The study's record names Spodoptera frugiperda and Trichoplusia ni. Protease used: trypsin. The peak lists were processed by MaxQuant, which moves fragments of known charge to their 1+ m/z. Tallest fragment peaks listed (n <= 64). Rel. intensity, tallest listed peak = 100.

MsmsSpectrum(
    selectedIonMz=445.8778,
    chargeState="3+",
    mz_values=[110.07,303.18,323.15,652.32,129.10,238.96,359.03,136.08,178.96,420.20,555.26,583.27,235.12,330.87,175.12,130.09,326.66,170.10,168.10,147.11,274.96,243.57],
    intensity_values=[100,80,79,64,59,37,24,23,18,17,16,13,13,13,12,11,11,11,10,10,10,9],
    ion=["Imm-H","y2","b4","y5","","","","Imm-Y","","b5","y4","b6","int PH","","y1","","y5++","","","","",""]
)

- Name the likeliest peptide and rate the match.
  HGGAPYTPHDQR (confident)

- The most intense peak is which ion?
  m/z 110.07 is Imm-H: the immonium ion of histidine.

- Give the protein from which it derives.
  Myosin heavy chain 95F isoform X1 (LOC118268178, A0A9R0D2Z9, Spodoptera frugiperda), residues 1238 to 1249.

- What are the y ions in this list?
  y1, y2, y4 and y5.

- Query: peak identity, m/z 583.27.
  The peak at m/z 583.27 is the ion b6, which here means the first 6 residues (HGGAPY), charge 1+.